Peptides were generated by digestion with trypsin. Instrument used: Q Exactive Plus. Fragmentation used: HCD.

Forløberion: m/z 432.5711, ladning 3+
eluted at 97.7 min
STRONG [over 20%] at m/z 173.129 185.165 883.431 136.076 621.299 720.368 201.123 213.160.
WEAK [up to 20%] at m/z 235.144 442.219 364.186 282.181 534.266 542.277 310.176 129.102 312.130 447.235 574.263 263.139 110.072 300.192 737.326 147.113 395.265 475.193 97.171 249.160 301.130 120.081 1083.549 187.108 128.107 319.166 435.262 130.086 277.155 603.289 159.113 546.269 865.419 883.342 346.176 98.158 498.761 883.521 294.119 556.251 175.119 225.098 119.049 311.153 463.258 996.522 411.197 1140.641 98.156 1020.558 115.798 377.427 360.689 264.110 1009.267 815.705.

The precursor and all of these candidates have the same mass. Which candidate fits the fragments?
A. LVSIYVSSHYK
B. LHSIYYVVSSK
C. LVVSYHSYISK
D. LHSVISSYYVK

A, which is LVSIYVSSHYK. Matched b and y ions stand at 16 for A, 1 for B, 4 for C and 1 for D.

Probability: 0.99
Peak identities: 173.13 [internal-SI-CO], 185.17 [a2], 883.43 [y7], 136.08 [imm. Y], 621.30 [y5], 720.37 [y6], 201.12 [internal-SI], 213.16 [b2], 235.14 [internal-YV-CO], 442.22 [y7^2], 364.19 [internal-SIY], 282.18 [b3-H2O], 534.27 [y4], 542.28 [y9^2], 310.18 [y2], 129.10 [y1-H2O], 312.13 [internal-SSH], 447.24 [y3], 263.14 [internal-YV], 110.07 [imm. H], 300.19 [b3], 147.11 [y1], 395.27 [b4-H2O], 475.19 [internal-SSHY], 249.16 [internal-IY-CO], 301.13 [internal-HY], 1083.55 [y9], 187.11 [internal-VS], 130.09 [y1-NH3], 277.16 [internal-IY], 603.29 [y5-H2O], 159.11 [internal-VS-CO], 865.42 [y7-H2O], 346.18 [internal-SIY-H2O], 498.76 [y8^2], 294.12 [internal-SSH-H2O], 225.10 [internal-SH], 311.15 [y5^2], 463.26 [internal-VSIY], 996.52 [y8], 411.20 [internal-VSSH], 360.69 [y6^2]